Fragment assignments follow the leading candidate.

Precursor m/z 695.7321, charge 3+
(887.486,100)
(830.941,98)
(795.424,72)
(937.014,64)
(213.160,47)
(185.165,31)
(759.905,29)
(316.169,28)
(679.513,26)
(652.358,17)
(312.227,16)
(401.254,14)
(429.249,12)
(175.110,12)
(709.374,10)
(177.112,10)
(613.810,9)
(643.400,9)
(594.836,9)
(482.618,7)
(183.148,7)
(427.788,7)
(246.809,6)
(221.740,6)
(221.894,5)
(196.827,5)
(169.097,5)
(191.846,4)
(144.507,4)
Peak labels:
643.400 → y5
652.358 → y11²⁺
709.374 → y12²⁺
759.905 → y13²⁺
795.424 → y14²⁺
830.941 → y15²⁺
887.486 → y16²⁺
937.014 → y17²⁺
213.160 → b2
312.227 → b3
185.165 → a2
Potential peptides:
  VLVLAATNTPYALDQAIRR (0.90)
Mods: none
Molecular formula: C93H157N27O27
Matched intensity: 74%
Bonds covered: 8 of 18
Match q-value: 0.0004
From protein: Protein SUPPRESSOR OF K(+) TRANSPORT GROWTH DEFECT 1 (SKD1, Q9ZNT0)
Organism: Arabidopsis thaliana
Measured neutral mass: 2084.174 Da
Stretches of unproven order: V1-L2, T9-D14, Q15-R19

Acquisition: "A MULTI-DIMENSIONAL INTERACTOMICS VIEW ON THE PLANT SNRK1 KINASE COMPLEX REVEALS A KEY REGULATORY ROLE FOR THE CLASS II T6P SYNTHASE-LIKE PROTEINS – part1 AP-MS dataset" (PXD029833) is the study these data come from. Derived from Arabidopsis thaliana. The digestion used trypsin.